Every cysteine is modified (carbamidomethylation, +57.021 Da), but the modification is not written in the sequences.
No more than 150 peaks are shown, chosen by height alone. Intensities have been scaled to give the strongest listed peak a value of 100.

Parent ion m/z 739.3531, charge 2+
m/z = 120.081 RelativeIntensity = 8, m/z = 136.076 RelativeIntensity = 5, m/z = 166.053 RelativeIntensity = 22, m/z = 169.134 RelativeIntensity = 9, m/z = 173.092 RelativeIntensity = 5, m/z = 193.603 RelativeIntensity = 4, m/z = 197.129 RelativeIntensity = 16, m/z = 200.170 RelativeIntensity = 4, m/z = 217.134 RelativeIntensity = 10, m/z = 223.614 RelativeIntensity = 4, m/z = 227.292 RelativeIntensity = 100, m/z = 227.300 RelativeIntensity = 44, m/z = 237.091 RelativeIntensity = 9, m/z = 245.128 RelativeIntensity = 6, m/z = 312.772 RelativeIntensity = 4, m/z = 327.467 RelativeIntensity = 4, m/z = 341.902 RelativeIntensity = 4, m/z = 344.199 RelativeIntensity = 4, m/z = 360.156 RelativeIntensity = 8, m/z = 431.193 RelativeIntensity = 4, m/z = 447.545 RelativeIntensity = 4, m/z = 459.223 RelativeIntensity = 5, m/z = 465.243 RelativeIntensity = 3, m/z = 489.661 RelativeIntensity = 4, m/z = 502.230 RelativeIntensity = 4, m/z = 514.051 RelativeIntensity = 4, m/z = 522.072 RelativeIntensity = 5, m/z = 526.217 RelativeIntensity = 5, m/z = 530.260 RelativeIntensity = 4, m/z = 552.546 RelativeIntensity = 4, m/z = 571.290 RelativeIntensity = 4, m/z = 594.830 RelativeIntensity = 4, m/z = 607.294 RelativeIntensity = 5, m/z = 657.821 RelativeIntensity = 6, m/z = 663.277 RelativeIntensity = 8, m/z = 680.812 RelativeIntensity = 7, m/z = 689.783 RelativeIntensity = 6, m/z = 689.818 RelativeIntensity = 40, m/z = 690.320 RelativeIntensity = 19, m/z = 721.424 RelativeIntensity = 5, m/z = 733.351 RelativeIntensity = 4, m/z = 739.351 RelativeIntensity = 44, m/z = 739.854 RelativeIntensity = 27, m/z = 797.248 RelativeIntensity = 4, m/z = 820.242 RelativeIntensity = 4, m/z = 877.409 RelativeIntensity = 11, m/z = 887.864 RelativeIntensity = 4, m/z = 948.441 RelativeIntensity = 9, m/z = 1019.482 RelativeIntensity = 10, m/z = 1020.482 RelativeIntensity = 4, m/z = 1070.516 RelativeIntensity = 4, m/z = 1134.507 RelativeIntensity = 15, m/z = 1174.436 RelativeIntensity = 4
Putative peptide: VPFDAATLHTSTAM[+15.9949]
Match confidence: 0.99
Mods: oxidation on M14
Formula: C64H100N16O22S
Matched intensity: 54%
Cleavages seen: 10 of 13
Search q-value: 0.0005
Neutral mass: 1476.692 Da
Annotated peaks: 739.351 [parent++] | 689.818 [y13++] | 739.854 [parent++ isotope] | 166.053 [y1] | 690.320 [y13++ isotope] | 197.129 [b2] | 1134.507 [y11] | 877.409 [y8] | 1019.482 [y10] | 169.134 [a2] | 237.091 [y2] | 948.441 [y9] | 663.277 [y6] | 360.156 [int(PFD)] | 120.081 [imm F] | 680.812 [y13-H2O++] | 657.821 [y13-CH4SO++] | 173.092 [y2-CH4SO] | 526.217 [y5] | 459.223 [b4] | 1070.516 [y11-CH4SO] | 1020.482 [y10 isotope] | 431.193 [int(PFDA)] | 530.260 [b5] | 502.230 [int(PFDAA)] | 344.199 [b3]

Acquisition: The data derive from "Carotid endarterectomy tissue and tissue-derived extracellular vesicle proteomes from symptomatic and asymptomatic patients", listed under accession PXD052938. This one is from Homo sapiens. The protein sample was treated with trypsin for digestion. Recorded with HCD fragmentation (instrument: Orbitrap Exploris 480).